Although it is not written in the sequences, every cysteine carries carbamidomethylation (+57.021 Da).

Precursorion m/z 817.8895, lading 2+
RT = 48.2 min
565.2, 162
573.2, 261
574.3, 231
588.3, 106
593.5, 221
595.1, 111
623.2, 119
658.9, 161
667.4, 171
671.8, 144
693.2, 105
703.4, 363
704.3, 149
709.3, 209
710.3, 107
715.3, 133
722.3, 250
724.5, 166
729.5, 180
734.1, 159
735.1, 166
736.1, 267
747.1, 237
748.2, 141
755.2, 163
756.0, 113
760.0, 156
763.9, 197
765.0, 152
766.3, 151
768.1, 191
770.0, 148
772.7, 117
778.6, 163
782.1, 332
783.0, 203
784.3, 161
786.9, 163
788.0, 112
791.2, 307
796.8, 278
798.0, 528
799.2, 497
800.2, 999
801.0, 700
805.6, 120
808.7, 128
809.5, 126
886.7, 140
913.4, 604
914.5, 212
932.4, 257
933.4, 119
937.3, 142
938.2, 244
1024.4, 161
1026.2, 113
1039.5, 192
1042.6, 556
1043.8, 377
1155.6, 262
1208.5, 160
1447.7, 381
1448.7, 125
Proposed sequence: VCGYIEPLPSDAEGK
Confidence: 90%
Other contenders: none
Mods: only the fixed ones; Formula: C71H111N17O25S; Theoretical neutral mass: 1633.7658 Da; Backbone bonds with an ion: 4 of 14; Neutral mass: 1633.764 Da
Peak identities: y7 703.4 | y9 913.4 | y10 1042.6 | y11 1155.6 | b6 722.3 | b8 932.4 | a5 565.2 | y9 iso1 914.5 | b8 iso1 933.4

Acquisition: Proteolytic enzyme: trypsin. The method of fragmentation was CID. The fragment scans are low resolution (about ±0.5 m/z).